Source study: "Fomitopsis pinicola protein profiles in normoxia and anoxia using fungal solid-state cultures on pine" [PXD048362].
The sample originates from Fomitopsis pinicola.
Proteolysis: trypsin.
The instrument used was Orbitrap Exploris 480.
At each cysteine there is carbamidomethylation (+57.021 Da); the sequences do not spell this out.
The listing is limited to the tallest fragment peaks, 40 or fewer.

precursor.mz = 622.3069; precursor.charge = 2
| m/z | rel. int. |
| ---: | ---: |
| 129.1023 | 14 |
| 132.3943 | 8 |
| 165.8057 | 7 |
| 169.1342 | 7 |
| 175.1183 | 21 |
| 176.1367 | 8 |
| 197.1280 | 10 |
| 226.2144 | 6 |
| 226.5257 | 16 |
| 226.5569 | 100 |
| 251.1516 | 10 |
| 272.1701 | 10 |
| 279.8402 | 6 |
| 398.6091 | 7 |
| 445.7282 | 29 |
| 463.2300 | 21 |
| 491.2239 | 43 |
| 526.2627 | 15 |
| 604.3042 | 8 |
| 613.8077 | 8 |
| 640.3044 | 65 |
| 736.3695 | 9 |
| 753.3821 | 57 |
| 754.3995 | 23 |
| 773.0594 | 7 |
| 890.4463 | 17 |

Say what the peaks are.
mz,ion
175.1183,y1
197.1280,a2
251.1516,internal HL
445.7282,y7^2
463.2300,a4
491.2239,b4
526.2627,y4
604.3042,b5
640.3044,y5
736.3695,y6-NH3
753.3821,y6
890.4463,y7

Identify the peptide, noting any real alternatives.
(pyro)-QIEHLNTSYR
Confidence in the match: near certain